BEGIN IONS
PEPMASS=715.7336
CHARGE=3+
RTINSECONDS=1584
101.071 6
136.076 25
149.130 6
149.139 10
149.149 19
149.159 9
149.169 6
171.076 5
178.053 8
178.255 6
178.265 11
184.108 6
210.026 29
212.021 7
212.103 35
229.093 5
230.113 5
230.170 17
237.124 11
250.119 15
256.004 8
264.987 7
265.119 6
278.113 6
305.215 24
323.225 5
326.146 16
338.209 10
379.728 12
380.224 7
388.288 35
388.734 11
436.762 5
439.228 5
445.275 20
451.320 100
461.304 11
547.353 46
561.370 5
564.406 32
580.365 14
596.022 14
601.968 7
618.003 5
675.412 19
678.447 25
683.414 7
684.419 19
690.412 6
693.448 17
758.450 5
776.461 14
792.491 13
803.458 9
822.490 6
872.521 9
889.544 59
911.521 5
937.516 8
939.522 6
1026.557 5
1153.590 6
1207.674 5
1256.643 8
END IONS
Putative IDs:
1. NK(+304.21)QTYSTEPNNLK(+304.21) (very high)
Formula: C81[13C]14H155N21[15N]4O30; Calculated mass: 2144.1723 Da; Intensity explained: 62%; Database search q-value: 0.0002; Organism: Mus musculus; Precursor neutral mass: 2144.179 Da; Residues the ladder does not order: N1-K2, T7-E8
Assignments: 451.320 is y1 | 889.544 is y5 | 547.353 is b2 | 212.103 is int(PN) | 564.406 is y2 | 136.076 is Y immonium | 678.447 is y3 | 305.215 is intact tag | 445.275 is y5²⁺ | 675.412 is b3 | 326.146 is int(PNN) | 776.461 is b4 | 792.491 is y4 | 379.728 is b4-H2O²⁺ | 388.734 is b4²⁺ | 237.124 is int(TY-CO) | 338.209 is b3²⁺ | 872.521 is y5-NH3 | 1256.643 is b8 | 380.224 is b4-NH3²⁺ | 184.108 is int(PN-CO) | 939.522 is b5 | 265.119 is int(TY) | 101.071 is Q immonium | 561.370 is int(K(+304.21)Q) | 229.093 is int(NN) | 758.450 is b4-H2O | 439.228 is int(PNNL) | 230.113 is int(QT) | 436.762 is y5-NH3²⁺ | 1026.557 is b6

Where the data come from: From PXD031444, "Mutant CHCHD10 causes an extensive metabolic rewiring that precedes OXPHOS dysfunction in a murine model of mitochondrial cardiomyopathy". The material is from Mus musculus. The sample: material: heart. Digestion of the proteins employed trypsin. Setup: Orbitrap Fusion Lumos, HCD.